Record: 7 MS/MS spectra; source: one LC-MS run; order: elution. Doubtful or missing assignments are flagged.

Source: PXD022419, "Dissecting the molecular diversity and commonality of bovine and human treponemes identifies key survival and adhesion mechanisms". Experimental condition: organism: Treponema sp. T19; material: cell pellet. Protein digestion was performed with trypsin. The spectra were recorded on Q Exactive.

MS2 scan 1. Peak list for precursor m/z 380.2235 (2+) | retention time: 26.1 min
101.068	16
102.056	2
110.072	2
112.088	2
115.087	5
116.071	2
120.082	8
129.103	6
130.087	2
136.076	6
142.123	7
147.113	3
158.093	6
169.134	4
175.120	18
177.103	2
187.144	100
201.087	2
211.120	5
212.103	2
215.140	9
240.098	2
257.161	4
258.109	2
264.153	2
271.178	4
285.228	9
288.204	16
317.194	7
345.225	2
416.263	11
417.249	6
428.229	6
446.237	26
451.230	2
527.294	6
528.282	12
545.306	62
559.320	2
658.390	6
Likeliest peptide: TLEAARV
Probability correct: 80%
Neutral mass: 758.432 Da
Annotated peaks:
101.068	16	?
102.056	2	immonium E
110.072	2	?
112.088	2	immonium R-NH3
115.087	5	?
116.071	2	?
120.082	8	?
129.103	6	?
130.087	2	?
136.076	6	?
142.123	7	?
147.113	3	?
158.093	6	?
169.134	4	?
175.120	18	?
177.103	2	?
187.144	100	a2
201.087	2	internal-EA
211.120	5	?
212.103	2	?
215.140	9	b2
240.098	2	?
257.161	4	y2-NH3
258.109	2	?
264.153	2	y5-H2O++
271.178	4	?
285.228	9	?
288.204	16	?
317.194	7	?
345.225	2	y3
416.263	11	y4
417.249	6	?
428.229	6	internal-EAAR
446.237	26	?
451.230	2	?
527.294	6	y5-H2O
528.282	12	y5-NH3
545.306	62	y5
559.320	2	?
658.390	6	y6

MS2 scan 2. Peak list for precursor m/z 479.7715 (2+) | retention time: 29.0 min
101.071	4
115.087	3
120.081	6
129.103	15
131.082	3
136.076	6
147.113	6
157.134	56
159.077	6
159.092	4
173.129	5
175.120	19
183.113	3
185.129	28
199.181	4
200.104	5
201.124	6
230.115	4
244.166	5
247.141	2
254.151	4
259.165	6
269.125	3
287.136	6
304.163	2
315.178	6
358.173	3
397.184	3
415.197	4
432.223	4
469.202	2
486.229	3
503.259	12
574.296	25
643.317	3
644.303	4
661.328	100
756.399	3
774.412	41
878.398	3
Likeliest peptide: ALIDKENR
Probability correct: 45%
Neutral mass: 957.528 Da
Annotated peaks:
101.071	4	?
115.087	3	?
120.081	6	?
129.103	15	?
131.082	3	?
136.076	6	?
147.113	6	?
157.134	56	a2
159.077	6	?
159.092	4	?
173.129	5	?
175.120	19	y1
183.113	3	?
185.129	28	b2
199.181	4	?
200.104	5	?
201.124	6	?
230.115	4	?
244.166	5	?
247.141	2	?
254.151	4	?
259.165	6	?
269.125	3	?
287.136	6	?
304.163	2	?
315.178	6	?
358.173	3	?
397.184	3	?
415.197	4	?
432.223	4	?
469.202	2	?
486.229	3	?
503.259	12	?
574.296	25	?
643.317	3	y5-H2O
644.303	4	y5-NH3
661.328	100	y5
756.399	3	y6-H2O
774.412	41	y6
878.398	3	?

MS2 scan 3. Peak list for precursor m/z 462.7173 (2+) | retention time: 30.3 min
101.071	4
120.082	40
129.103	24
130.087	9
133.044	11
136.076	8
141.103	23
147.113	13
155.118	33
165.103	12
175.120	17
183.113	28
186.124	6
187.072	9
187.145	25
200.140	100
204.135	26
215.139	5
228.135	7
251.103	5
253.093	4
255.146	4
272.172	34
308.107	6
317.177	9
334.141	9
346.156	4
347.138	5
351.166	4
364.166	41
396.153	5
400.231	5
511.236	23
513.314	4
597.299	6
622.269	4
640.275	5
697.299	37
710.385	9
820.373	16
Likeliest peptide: DAFLNC[Carbamidomethyl]GK
Probability correct: 80%
Neutral mass: 923.420 Da
Annotated peaks:
101.071	4	?
120.082	40	immonium F
129.103	24	y1-H2O
130.087	9	y1-NH3
133.044	11	immonium C(cam)
136.076	8	?
141.103	23	?
147.113	13	y1
155.118	33	?
165.103	12	?
175.120	17	?
183.113	28	?
186.124	6	y2-H2O
187.072	9	b2
187.145	25	?
200.140	100	?
204.135	26	y2
215.139	5	?
228.135	7	?
251.103	5	?
253.093	4	?
255.146	4	?
272.172	34	?
308.107	6	?
317.177	9	?
334.141	9	b3
346.156	4	y3-H2O
347.138	5	y3-NH3
351.166	4	?
364.166	41	y3
396.153	5	?
400.231	5	?
511.236	23	?
513.314	4	?
597.299	6	?
622.269	4	?
640.275	5	?
697.299	37	?
710.385	9	?
820.373	16	?

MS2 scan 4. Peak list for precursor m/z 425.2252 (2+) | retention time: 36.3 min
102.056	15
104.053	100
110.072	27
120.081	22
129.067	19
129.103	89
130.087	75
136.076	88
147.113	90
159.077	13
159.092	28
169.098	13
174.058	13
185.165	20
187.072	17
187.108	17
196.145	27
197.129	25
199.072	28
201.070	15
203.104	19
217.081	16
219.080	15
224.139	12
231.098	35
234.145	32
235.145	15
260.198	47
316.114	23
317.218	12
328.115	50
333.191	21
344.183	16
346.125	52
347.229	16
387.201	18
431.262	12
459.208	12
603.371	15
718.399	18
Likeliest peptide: MDTEILK
Probability correct: 80%
Neutral mass: 848.436 Da
Annotated peaks:
102.056	15	immonium E
104.053	100	immonium M
110.072	27	?
120.081	22	?
129.067	19	?
129.103	89	y1-H2O
130.087	75	y1-NH3
136.076	88	?
147.113	90	y1
159.077	13	?
159.092	28	?
169.098	13	?
174.058	13	?
185.165	20	?
187.072	17	?
187.108	17	?
196.145	27	?
197.129	25	?
199.072	28	?
201.070	15	?
203.104	19	?
217.081	16	?
219.080	15	a2
224.139	12	?
231.098	35	?
234.145	32	?
235.145	15	?
260.198	47	y2
316.114	23	?
317.218	12	?
328.115	50	internal-DTE-H2O
333.191	21	?
344.183	16	internal-TEI
346.125	52	internal-DTE
347.229	16	?
387.201	18	?
431.262	12	?
459.208	12	internal-DTEI
603.371	15	y5
718.399	18	y6

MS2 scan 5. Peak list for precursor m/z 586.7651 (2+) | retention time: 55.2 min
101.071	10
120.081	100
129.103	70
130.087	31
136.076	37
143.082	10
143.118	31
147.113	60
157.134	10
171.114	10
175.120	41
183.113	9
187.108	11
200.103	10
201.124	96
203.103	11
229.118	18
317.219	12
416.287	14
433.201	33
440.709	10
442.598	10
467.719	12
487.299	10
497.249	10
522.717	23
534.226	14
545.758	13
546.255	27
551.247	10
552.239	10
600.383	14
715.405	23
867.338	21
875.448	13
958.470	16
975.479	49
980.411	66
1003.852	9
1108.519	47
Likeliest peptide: none found
Neutral mass: 1171.516 Da

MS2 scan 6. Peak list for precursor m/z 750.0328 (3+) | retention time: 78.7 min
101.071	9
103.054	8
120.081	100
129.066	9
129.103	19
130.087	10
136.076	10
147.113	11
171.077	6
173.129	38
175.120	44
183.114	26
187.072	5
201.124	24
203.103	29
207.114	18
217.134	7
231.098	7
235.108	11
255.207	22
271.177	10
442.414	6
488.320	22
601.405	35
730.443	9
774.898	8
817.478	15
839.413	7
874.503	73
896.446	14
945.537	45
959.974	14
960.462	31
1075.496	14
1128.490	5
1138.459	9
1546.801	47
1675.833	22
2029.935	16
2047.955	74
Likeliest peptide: VTETKDTGELNTPWVEWDK
Probability correct: 50%
Neutral mass: 2247.077 Da
Annotated peaks:
101.071	9	?
103.054	8	?
120.081	100	?
129.066	9	?
129.103	19	y1-H2O
130.087	10	y1-NH3
136.076	10	?
147.113	11	y1
171.077	6	?
173.129	38	a2
175.120	44	?
183.114	26	b2-H2O
187.072	5	?
201.124	24	b2
203.103	29	?
207.114	18	?
217.134	7	?
231.098	7	?
235.108	11	?
255.207	22	?
271.177	10	?
442.414	6	?
488.320	22	?
601.405	35	?
730.443	9	?
774.898	8	?
817.478	15	?
839.413	7	?
874.503	73	?
896.446	14	?
945.537	45	?
959.974	14	y16++
960.462	31	?
1075.496	14	?
1128.490	5	?
1138.459	9	?
1546.801	47	?
1675.833	22	?
2029.935	16	y17-H2O
2047.955	74	y17

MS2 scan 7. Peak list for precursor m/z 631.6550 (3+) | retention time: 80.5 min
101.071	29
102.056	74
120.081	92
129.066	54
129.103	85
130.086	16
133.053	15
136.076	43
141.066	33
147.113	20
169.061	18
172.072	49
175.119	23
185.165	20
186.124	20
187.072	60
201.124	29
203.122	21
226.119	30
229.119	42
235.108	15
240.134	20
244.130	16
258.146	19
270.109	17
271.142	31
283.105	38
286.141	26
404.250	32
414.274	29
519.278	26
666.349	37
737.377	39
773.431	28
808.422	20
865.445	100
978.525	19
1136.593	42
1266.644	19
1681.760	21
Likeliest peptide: no reliable match
Neutral mass: 1891.943 Da
Part of the spectrum fits: AGEGNVVEGTLGAAFDKEK/3 at m/z 631.32, with b2 129.066, y1 147.113, y3 404.250, y4 519.278, y5 666.349, y7 808.422, y8 865.445, y9 978.525, y11 1136.593